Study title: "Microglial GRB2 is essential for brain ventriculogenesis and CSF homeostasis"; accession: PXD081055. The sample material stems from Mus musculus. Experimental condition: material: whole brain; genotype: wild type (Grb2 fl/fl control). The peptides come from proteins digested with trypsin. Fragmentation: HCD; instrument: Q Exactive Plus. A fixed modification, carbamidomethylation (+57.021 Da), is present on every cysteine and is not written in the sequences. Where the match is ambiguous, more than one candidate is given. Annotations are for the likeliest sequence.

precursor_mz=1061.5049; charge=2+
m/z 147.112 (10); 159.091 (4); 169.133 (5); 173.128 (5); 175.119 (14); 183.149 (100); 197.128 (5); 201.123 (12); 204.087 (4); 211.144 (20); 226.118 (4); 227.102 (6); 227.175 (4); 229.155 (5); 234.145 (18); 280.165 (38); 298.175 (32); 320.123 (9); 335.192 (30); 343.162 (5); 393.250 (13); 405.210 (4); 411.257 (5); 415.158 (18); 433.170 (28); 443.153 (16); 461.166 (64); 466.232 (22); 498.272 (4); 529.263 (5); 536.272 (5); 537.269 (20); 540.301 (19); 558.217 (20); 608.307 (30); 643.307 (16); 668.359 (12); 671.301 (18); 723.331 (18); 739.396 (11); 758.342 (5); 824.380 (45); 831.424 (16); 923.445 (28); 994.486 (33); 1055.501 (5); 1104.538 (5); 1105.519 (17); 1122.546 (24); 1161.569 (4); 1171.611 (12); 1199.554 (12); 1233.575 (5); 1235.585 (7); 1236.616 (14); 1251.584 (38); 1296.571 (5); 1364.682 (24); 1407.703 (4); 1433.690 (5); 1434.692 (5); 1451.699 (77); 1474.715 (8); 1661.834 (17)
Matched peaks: 147.112 [y(1) +K] | 234.145 [y(2) +S] | 335.192 [y(3) +T] | 466.232 [y(4) +M] | 537.269 [y(5) +A] | 608.307 [y(6) +A] | 723.331 [y(7) +D] | 824.380 [y(8) +T] | 923.445 [y(9) +V] | 994.486 [y(10) +A] | 1122.546 [y(11) +Q] | 1251.584 [y(12) +E] | 1364.682 [y(13) +L] | 1451.699 [y(14) +S] | 1661.834 [y(16) +PI] | 831.424 [y(16) 2+] | 461.166 [b(4)] | 558.217 [b(5) +P] | 671.301 [b(6) +I] | 758.342 [b(7) +S] | 1199.554 [b(11)] | 1104.538 [y(11)-H2O] | 1105.519 [y(11)-NH3] | 1233.575 [y(12)-H2O] | 1433.690 [y(14)-H2O] | 443.153 [b(4)-H2O] | 433.170 [a(4)] | 643.307 [a(6)] | 173.128 [internal IS-CO] | 183.149 [internal PI-CO] | 201.123 [internal IS] | 211.144 [internal PI] | 280.165 [internal PIS-H2O] | 298.175 [internal PIS] | 411.257 [internal PISL] | 540.301 [internal PISLE] | 668.359 [internal PISLEQ] | 1434.692 [y(14)-H2O isotope]
Peptide: [-17.0265]-QDSFPISLEQAVTDAAMTSK (0.99)
Modifications: cyclisation to pyroglutamate on the N-terminus; Molecular formula: C91H144N22O34S; Precursor error: +0.8 ppm; Intensity explained: 83%; Bonds covered: 16 of 19; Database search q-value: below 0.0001; Order taken from the database: Q1-F4